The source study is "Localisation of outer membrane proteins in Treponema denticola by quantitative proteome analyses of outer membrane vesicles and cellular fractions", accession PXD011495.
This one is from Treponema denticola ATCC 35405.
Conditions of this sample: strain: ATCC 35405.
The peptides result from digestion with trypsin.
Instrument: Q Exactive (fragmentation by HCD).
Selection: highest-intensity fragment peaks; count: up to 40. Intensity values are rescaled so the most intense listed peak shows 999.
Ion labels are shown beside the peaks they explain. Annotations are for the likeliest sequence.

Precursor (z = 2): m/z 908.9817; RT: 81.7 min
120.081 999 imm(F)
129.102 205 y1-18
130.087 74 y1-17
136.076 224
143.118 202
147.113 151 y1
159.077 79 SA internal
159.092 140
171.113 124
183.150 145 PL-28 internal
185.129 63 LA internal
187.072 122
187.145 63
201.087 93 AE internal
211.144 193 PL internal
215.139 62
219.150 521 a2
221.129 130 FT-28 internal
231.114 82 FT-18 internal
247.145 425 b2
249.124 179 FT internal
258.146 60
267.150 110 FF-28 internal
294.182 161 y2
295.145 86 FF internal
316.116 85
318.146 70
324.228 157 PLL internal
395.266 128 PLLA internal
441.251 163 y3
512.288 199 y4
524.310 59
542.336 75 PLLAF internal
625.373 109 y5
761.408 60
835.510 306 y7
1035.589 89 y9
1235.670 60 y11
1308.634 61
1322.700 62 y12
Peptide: VFFTSAEAEPLLAFFK 99%
Error: +2.3 ppm
Source protein: Uncharacterized protein (TDE_0938, Q73P61)
Location: 42-57
Precursor neutral mass: 1815.949 Da